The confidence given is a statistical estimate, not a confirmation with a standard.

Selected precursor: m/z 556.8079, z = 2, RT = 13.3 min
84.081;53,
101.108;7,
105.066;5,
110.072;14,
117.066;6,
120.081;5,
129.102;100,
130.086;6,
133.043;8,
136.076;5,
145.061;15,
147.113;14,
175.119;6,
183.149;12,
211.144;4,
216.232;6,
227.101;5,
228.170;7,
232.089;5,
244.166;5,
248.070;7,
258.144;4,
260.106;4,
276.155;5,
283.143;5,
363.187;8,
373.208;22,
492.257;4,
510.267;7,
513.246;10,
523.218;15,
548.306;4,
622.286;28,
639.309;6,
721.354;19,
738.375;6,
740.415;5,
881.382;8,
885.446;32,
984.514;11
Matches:
1) KVFVEHPEK (99%)
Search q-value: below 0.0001
Order taken from the database: none
Annotation: imm K-NH3 (84.081), a(1) (101.108), imm H (110.072), imm F (120.081), y(1)-H2O (129.102), y(1)-NH3 (130.086), y(1) (147.113), b(2)-NH3 (211.144), internal-PE (227.101), b(2) (228.170), y(2)-H2O (258.144), y(2) (276.155), y(3) (373.208), y(4)-H2O (492.257), y(4) (510.267), internal-FVEH (513.246), y(5)-NH3 (622.286), y(5) (639.309), y(6)-NH3 (721.354), y(6) (738.375), b(6) (740.415), y(7) (885.446), y(8) (984.514)

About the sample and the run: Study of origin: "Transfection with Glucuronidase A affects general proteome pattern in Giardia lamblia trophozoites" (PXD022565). Origin (species): Giardia duodenalis assemblage B. Sample conditions: strain: WBC6; material: trophozoites; genotype: wild type (untransfected); medium: modified TYI-S-33. Peptides were generated by digestion with trypsin. The instrument was Q Exactive HF, and the fragmentation method was HCD.